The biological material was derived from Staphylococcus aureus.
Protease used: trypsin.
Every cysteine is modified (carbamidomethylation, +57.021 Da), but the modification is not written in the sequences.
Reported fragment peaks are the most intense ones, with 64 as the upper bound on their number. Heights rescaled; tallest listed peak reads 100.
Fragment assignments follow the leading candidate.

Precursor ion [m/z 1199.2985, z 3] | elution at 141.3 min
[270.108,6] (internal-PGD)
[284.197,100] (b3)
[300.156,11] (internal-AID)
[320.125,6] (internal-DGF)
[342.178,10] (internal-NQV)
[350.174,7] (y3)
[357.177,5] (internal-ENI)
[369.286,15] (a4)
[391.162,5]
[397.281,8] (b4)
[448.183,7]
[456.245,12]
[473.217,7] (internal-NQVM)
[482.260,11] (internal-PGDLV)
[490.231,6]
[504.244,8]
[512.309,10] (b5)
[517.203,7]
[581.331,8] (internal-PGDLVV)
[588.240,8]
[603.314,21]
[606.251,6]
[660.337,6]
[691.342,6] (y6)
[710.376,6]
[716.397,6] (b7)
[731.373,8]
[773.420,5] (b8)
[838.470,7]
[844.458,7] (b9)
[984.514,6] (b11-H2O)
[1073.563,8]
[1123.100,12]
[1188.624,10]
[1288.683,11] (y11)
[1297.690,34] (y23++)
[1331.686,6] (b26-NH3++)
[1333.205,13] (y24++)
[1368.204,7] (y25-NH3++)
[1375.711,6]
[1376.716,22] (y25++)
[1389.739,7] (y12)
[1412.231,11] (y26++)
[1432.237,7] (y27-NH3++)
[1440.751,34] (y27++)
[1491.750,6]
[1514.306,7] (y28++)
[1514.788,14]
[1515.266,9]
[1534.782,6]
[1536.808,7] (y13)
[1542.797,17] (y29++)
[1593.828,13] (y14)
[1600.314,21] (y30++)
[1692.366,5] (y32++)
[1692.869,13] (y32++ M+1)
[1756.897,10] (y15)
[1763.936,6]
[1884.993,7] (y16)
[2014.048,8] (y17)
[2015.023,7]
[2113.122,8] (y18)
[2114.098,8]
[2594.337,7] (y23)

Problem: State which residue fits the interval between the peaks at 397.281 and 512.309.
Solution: Difference 115.028, in line with aspartate (D) (residue mass 115.027).

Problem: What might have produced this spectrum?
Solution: VIAIDGFGASAPGDLVVEKYGFTKENILNQVMSL (confidence 99%)

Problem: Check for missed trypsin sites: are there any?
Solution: Yes; the enzyme missed 2, after K19 and K24.

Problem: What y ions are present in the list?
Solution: y3, y6, y11, y12, y13, y14, y15, y16, y17, y18, y23, y24, y25, y26, y27, y28, y29, y30 and y32.

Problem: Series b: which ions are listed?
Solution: b3, b4, b5, b7, b8 and b9.

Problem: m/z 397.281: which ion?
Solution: The ion at m/z 397.281 is b4, corresponding to the first 4 residues (VIAI), charge 1+.